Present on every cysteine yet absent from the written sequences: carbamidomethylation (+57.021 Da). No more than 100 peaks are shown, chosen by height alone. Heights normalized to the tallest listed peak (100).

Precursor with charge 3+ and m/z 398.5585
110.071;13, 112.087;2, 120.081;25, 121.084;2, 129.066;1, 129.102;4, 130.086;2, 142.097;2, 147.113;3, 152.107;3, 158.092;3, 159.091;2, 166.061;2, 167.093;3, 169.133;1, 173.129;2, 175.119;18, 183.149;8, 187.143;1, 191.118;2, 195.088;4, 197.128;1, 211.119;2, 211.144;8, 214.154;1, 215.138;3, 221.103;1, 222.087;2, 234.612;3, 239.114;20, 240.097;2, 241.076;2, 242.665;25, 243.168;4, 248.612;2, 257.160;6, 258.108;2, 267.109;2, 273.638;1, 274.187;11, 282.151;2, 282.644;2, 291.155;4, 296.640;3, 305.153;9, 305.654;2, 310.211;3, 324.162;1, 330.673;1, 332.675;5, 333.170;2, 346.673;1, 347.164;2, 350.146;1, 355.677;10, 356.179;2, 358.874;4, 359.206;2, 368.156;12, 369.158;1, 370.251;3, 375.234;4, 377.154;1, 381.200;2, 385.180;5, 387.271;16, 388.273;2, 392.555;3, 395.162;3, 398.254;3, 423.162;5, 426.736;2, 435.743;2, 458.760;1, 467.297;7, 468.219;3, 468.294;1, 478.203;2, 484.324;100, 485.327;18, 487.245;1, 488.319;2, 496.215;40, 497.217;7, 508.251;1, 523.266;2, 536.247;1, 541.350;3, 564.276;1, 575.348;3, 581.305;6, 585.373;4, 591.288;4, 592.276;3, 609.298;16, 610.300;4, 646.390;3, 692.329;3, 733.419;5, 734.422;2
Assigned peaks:
y1	175.119
y2	274.187
y3	387.271
y4	484.324
y4^2	242.665
y5	585.373
b2	239.114
b3	368.156
b4	496.215
b4^2	248.612
b5	609.298
b5^2	305.153
b6^2	355.677
y1-17	158.092
y2-17	257.160
y4-17	467.297
b2-18	221.103
b3-18	350.146
b4-18	478.203
b4-17^2	240.097
b5-18	591.288
b5-17	592.276
b5-17^2	296.640
b6-18	692.329
b6-18^2	346.673
b6-17^2	347.164
a2	211.119
a4	468.219
a5	581.305
prec-18^3	392.555
int. PL-28	183.149
int. LT-28	187.143
int. LT-18	197.128
int. PL	211.144
int. LT	215.138
int. EQ	258.108
int. HE	267.109
int. PLV	310.211
int. HEQL	508.251
immonium H	110.071
immonium R-17	112.087
y4^2 M+1	243.168
b5^2 M+1	305.654
b6^2 M+1	356.179
b3 M+1	369.158
y3 M+1	388.273
y4 M+1	485.327
b4 M+1	497.217
b5 M+1	610.300
Rank 1: THEQLTPLVR 99%
Modifications: none; Mass error: -2.3 ppm; Bonds covered: 8 of 9; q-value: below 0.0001; Precursor neutral mass: 1192.654 Da

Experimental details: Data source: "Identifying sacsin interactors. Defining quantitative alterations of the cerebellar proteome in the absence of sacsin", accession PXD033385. Organisms in this study: Homo sapiens and Mus musculus. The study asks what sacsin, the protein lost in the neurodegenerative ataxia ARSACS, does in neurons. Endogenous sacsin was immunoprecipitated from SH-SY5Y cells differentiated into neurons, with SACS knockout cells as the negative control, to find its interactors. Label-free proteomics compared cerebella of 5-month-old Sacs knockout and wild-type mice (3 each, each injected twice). The sample: strain: C57BL/6; material: cerebellum; genotype: wild type; extract: whole tissue lysate (8 M urea); method: Orbitrap Exploris 480. The protein sample was treated with trypsin for digestion. Fragmentation mode: HCD.